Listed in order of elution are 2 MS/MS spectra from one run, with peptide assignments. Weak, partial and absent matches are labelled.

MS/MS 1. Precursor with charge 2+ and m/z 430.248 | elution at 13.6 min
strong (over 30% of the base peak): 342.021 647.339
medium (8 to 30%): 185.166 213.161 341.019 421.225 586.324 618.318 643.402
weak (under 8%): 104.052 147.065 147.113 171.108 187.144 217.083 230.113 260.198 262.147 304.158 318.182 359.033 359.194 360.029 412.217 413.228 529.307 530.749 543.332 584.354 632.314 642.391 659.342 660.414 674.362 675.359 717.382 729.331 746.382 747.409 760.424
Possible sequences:
1. VISELNGK - speculative
Identified fragments: y1 147.113, a2 185.166, b2 213.161, int. SE 217.083, y3 318.182, y6 647.339, y7 760.424

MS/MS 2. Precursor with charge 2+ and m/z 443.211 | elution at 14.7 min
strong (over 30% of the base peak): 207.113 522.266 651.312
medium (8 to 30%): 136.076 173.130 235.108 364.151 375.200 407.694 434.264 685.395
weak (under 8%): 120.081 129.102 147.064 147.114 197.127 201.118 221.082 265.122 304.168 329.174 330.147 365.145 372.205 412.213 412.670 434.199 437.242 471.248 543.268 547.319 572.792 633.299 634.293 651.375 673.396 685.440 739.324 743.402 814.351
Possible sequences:
1. AYEFAER - good
Theoretical neutral mass: 884.4028 Da; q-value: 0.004
Identified fragments: F immonium 120.081, Y immonium 136.076, a2 207.113, b2 235.108, b3 364.151, y3 375.200, y6++ 407.694, prec-H2O++ 434.199, y4 522.266, y5-H2O 633.299, y5-NH3 634.293, y5 651.312

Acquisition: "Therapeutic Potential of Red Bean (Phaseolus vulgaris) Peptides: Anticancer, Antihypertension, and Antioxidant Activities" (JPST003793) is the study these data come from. The sample comes from Homo sapiens. Sample details: strain: SiHa (cervical carcinoma); material: cells; treatment: RB-8 peptide (LIIPATSTKFL); dose: 490.625 µg/mL; time: 24 h; medium: DMEM with 10% fetal bovine serum; method: nanoLC-Q-TOF shotgun proteomics. The enzyme used for digestion was trypsin.